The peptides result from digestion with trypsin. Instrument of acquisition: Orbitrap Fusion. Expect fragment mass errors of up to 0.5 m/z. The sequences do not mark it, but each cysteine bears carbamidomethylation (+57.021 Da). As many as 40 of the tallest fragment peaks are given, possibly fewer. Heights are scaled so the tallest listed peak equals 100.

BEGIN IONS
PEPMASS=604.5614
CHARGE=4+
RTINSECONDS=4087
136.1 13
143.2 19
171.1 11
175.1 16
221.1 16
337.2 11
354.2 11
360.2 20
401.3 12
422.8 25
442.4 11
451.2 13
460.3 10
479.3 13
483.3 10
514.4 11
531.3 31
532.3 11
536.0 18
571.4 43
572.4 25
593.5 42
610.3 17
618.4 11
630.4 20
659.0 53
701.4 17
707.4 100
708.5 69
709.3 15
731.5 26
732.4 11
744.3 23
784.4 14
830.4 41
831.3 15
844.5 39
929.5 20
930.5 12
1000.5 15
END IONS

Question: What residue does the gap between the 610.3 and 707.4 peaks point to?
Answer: With a residue mass of 97.1, proline (P) matches the gap of 97.1.

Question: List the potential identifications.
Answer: LTHEGYEVAVMDLLHPQVHAR (high)

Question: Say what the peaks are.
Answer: 175.1 y_1, 610.3 y_5, 707.4 y_6, 354.2 y_6^2, 844.5 y_7, 422.8 y_7^2, 479.3 y_8^2, 536.0 y_9^2, 593.5 y_10^2, 659.0 y_11^2, 744.3 y_13^2, 701.4 b_6, 830.4 b_7, 929.5 b_8, 1000.5 b_9, 784.4 y_14-H2O^2, 136.1 imm. Y, 831.3 b_7 iso1, 930.5 b_8 iso1

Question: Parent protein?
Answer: NAD dependent epimerase/dehydratase family protein (MSMEG_0386, A0QPG1), residues 42 to 62; the same sequence is also encoded elsewhere (other genes: 1).